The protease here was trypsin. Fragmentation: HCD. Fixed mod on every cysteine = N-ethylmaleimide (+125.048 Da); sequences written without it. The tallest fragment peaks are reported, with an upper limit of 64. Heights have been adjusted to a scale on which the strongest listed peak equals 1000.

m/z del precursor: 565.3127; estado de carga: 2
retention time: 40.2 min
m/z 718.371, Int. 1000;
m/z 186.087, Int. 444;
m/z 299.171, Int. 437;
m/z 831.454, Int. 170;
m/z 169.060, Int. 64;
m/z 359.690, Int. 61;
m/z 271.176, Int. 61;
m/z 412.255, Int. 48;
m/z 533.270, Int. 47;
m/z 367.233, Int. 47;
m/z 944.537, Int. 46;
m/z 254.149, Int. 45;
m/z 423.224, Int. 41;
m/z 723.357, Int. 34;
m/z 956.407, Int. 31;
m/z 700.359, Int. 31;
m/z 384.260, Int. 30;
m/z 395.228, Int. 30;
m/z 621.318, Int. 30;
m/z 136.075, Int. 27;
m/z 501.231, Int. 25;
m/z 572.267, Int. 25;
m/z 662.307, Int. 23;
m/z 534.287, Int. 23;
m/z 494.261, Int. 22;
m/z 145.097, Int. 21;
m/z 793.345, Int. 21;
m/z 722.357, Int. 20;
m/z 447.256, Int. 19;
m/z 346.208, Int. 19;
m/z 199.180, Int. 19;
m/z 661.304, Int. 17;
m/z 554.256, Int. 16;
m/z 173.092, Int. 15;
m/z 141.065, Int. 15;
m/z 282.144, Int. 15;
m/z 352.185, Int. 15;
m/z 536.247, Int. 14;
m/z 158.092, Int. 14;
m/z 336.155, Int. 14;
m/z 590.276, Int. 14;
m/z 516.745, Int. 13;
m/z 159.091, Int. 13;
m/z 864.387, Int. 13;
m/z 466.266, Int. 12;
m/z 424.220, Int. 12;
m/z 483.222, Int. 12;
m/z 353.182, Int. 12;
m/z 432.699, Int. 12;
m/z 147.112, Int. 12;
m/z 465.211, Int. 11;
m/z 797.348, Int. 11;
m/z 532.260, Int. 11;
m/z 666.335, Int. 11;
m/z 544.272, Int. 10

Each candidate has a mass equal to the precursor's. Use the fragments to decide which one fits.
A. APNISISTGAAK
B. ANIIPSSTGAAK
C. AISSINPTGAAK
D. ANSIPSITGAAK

Selected: B, ANIIPSSTGAAK. The b and y ion matches total 4 for A, 12 for B, 3 for C and 5 for D.

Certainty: near certain
Labelled peaks: 147.11 [y1], 158.09 [a2], 169.06 [b2-17], 186.09 [b2], 271.18 [a3], 282.14 [b3-17], 299.17 [b3], 346.21 [y4], 359.69 [y8^2], 384.26 [a4], 395.23 [b4-17], 412.26 [b4], 447.26 [y5], 501.23 [int(PSSTGA)], 534.29 [y6], 621.32 [y7], 700.36 [y8-18], 718.37 [y8], 831.45 [y9], 944.54 [y10]